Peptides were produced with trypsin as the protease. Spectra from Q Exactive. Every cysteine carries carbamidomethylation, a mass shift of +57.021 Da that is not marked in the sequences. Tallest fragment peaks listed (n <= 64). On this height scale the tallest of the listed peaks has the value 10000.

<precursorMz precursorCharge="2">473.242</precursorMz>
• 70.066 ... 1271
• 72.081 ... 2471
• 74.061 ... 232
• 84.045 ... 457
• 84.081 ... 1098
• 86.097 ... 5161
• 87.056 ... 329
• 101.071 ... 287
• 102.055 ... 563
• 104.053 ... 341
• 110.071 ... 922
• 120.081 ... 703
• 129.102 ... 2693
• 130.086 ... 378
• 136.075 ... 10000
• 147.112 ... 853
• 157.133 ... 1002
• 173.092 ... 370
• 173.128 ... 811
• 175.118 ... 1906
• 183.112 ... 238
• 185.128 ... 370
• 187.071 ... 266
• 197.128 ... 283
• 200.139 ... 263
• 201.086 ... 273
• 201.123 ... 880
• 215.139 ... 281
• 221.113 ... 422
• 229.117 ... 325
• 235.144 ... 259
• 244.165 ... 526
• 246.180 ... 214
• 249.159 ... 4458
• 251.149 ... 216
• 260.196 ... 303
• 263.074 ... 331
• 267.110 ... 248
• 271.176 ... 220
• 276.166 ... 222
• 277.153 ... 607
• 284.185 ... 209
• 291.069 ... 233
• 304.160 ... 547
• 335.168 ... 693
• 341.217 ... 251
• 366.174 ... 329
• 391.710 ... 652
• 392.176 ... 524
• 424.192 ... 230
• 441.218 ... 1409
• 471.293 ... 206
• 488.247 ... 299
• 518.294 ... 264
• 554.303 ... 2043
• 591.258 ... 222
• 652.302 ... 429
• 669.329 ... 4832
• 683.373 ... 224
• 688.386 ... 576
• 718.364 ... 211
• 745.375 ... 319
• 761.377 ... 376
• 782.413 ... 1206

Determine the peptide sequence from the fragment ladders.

The 2+ precursor ion, m/z 473.242, has neutral mass 944.469 Da.

We read the y series from the C-terminus, starting from water plus a proton (19.018):
y1 175.118: +156.100 = R
y2 304.160: +129.042 = E
y3 441.218: +137.058 = H
y4 554.303: +113.085 = L/I
y5 669.329: +115.026 = D
y6 782.413: +113.084 = L/I
The whole peptide (MH+) lies 163.06 above the last y ion, matching Y

The b ions, taken from the N-terminus, build up from a proton (1.007):
b2 277.153: +276.146 = possibly L/I + Y
b3 392.176: +115.023 = D

The matching sequence is YLDLHER, which has a calculated mass of 944.472 Da. The ladders do not distinguish L from I.

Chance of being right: 0.99
Peak identities: 136.075 (imm. Y) | 86.097 (imm. L/I) | 669.329 (y5) | 249.159 (a2) | 554.303 (y4) | 175.118 (y1) | 441.218 (y3) | 782.413 (y6) | 110.071 (imm. H) | 201.123 (internal-LD-CO) | 335.168 (y5++) | 391.710 (y6++) | 277.153 (b2) | 102.055 (imm. E) | 304.160 (y2) | 392.176 (b3) | 84.045 (imm. E-H2O) | 652.302 (y5-NH3) | 366.174 (internal-DLH) | 229.117 (internal-LD) | 267.110 (internal-HE) | 424.192 (y3-NH3) | 251.149 (internal-LH)